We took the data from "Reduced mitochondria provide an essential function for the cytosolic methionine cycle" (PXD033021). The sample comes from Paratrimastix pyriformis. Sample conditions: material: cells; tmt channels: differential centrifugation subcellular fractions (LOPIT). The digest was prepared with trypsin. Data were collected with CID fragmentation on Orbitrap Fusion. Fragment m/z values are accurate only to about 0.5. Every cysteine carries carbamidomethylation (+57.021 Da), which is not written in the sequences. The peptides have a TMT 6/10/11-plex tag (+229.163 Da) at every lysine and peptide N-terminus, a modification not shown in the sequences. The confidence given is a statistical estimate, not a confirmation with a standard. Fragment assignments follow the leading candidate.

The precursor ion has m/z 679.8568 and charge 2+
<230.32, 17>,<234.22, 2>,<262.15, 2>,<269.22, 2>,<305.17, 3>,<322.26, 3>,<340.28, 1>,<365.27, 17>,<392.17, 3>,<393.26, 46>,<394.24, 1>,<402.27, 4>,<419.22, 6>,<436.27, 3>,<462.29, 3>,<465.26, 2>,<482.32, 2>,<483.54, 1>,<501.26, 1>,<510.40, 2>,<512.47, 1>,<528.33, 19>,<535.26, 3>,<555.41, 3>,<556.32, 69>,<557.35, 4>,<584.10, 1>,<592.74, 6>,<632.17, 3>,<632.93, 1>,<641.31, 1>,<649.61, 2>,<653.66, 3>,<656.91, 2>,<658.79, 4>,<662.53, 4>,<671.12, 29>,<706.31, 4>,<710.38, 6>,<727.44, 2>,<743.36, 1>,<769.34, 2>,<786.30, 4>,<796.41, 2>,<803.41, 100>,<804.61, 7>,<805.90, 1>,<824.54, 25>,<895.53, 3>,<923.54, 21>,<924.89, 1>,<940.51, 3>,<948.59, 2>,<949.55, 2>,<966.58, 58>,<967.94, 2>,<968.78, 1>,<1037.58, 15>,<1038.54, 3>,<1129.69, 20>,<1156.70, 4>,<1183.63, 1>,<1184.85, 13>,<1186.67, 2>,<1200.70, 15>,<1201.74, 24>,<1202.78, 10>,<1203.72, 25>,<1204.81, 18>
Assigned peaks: 322.26 [y2] | 436.27 [y3] | 535.26 [y4] | 706.31 [y6] | 803.41 [y7] | 402.27 [y7^2] | 966.58 [y8] | 393.26 [b1] | 556.32 [b2] | 710.38 [b4] | 824.54 [b5] | 923.54 [b6] | 1037.58 [b7] | 305.17 [y2-NH3] | 419.22 [y3-NH3] | 948.59 [y8-H2O] | 949.55 [y8-NH3] | 365.27 [a1] | 528.33 [a2] | 796.41 [a5] | 895.53 [a6] | 1156.70 [a8] | 671.12 [prec-H2O^2] | 394.24 [b1 M+1] | 557.35 [b2 M+1] | 1038.54 [b7 M+1]
Possible peptides:
1) YYPGNVNFR: 99%
Elemental formula: C61[13C]4H92N15[15N]O16 | Calculated mass: 1357.6982 Da | Precursor mass error: +0.6 ppm | Cleavages seen: 7 of 8 | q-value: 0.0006 | Measured neutral mass: 1357.699 Da | Termini: one end was not made by the enzyme | Order not fixed by the main ion series: F8-R9